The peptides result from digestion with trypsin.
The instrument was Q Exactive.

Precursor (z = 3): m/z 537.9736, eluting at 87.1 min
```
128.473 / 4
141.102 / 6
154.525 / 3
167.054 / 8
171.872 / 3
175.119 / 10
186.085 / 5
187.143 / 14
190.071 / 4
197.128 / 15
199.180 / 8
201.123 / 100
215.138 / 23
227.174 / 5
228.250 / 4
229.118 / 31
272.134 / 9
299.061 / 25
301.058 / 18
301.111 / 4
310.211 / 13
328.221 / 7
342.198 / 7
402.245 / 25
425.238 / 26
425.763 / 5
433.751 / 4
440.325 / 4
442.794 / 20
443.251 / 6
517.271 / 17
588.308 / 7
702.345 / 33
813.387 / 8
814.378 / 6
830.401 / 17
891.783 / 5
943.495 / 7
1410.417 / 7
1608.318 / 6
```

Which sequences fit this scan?
- DIITLLIQNADINR (prob. 0.99)

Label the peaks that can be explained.
175.119 -> y1, 186.085 -> int NA, 187.143 -> int IT-CO, 197.128 -> int IT-H2O, 199.180 -> int II-CO, 201.123 -> a2, 215.138 -> int IT, 227.174 -> int II, 229.118 -> b2, 272.134 -> y2-NH3, 301.111 -> int NAD, 310.211 -> int IIT-H2O, 328.221 -> int IIT, 342.198 -> b3, 402.245 -> y3, 425.238 -> b4-H2O, 443.251 -> b4, 517.271 -> y4, 588.308 -> y5, 702.345 -> y6, 813.387 -> y7-NH3, 830.401 -> y7, 943.495 -> y8

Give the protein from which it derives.
DEAD box helicase DbpA/CsdA RNA-binding domain-containing protein (HMPREF9195_01777, A0AA87NLF7, Treponema medium), residues 120 to 133.